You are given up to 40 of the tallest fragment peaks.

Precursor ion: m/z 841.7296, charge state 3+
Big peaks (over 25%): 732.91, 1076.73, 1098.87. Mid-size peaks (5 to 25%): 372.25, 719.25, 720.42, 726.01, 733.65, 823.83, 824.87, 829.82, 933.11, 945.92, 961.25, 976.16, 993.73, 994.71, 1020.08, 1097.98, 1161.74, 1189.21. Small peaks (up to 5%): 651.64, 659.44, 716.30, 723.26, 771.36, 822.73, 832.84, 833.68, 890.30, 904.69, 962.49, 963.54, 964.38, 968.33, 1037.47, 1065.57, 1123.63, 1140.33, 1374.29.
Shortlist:
1) DTNKYEGWPEVVEMEGC[+71.0371]IPQK (0.90)
From protein: Protein FAM3C (FAM3C, Q92520)
Protein positions: 205-225
Taxon: Homo sapiens
Neutral mass: 2522.167 Da
Annotated peaks: y3 = 372.25 | y5 = 659.44 | y6 = 716.30 | b15++ = 904.69 | b16++ = 933.11 | b17++ = 1020.08 | b18++ = 1076.73 | b20++ = 1189.21

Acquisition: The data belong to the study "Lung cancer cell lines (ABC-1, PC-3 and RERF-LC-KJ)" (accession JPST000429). Origin (species): Homo sapiens. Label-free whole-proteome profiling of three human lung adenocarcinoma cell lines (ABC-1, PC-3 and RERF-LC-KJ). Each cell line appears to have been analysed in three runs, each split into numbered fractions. Conditions of this sample: strain: RERF-LC-KJ; material: cells; health: lung adenocarcinoma. Peptides were produced with trypsin as the protease. Instrument used: LTQ Orbitrap. Fragmentation used: CID. MS2 resolution: low (0.5 m/z tolerance).